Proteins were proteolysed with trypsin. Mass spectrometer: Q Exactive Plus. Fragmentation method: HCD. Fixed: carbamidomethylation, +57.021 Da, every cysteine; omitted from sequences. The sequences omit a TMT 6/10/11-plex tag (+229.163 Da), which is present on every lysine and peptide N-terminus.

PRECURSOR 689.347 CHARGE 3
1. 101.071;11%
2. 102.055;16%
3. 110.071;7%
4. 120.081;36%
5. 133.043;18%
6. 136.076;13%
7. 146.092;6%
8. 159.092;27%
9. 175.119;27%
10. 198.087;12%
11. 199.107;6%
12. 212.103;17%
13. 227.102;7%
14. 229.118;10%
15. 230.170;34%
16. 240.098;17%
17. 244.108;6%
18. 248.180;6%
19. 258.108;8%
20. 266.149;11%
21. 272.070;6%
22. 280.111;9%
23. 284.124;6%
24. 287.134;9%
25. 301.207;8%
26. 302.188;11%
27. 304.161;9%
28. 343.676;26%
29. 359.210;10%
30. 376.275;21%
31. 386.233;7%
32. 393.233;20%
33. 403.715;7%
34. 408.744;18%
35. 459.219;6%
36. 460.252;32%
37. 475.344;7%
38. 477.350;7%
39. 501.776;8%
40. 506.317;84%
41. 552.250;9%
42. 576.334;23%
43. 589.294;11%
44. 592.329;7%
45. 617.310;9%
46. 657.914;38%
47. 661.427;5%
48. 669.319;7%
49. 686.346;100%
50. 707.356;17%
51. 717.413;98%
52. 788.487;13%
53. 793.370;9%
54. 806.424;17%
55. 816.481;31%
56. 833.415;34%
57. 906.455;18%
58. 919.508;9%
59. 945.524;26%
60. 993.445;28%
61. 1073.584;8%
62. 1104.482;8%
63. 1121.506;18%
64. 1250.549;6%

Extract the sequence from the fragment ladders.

The neutral mass calculated from the precursor m/z 689.347 and charge 3+ is 2065.019 Da.

Start at 19.018 (water plus a proton) and follow the y series from the C-terminus:
y1 175.119: +156.101 = R
y2 304.161: +129.042 = E
y(n) 460.252: +156.091 = possibly R, or G + V (order not shown)
y(n) 589.294: +129.042 = E
y(n) 686.346: +97.052 = P
y(n) 833.415: +147.069 = F
y(n) 993.445: +160.030 = C(+57.02)
y(n) 1121.506: +128.061 = Q
y(n) 1250.549: +129.043 = E
From the last y ion to the intact peptide (MH+): 815.48 = unidentified residues

b ladder from the N-terminus, baseline proton = 1.007:
b1 393.233: +392.226 = Y with the terminal +229.16
b2 506.317: +113.084 = L/I
b4 717.413: +211.096 = possibly N + P (order not shown)
b5 816.481: +99.068 = V
b6 945.524: +129.043 = E
b7 1073.584: +128.060 = Q

These singly charged ions give only part of the sequence: YL[211.096 Da]VEQCFPE[156.091 Da]ER. Mass does not tell L from I, so L stands for either.

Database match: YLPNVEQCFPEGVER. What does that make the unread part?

PN accounts for the 211.096 gap (calc. 211.096).
GV accounts for the 156.091 gap (calc. 156.090).
Calculated mass 2065.014 Da; observed 2065.019 Da.

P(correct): 99%
Fragment ions:
- 101.071: imm Q
- 102.055: imm E
- 120.081: imm F
- 133.043: imm C(cam)
- 136.076: imm Y
- 175.119: y1
- 199.107: internal PE-CO
- 212.103: internal PN
- 227.102: internal PE
- 229.118: internal VE
- 230.170: cleaved tag
- 240.098: internal EQ-H2O
- 258.108: internal EQ
- 284.124: internal PEG
- 287.134: y2-NH3
- 304.161: y2
- 343.676: y6++
- 393.233: b1
- 460.252: y4
- 506.317: b2
- 552.250: y9-H2O++
- 589.294: y5
- 669.319: y6-NH3
- 686.346: y6
- 717.413: b4
- 788.487: a5
- 816.481: b5
- 833.415: y7
- 945.524: b6
- 993.445: y8
- 1073.584: b7
- 1104.482: y9-NH3
- 1121.506: y9
- 1250.549: y10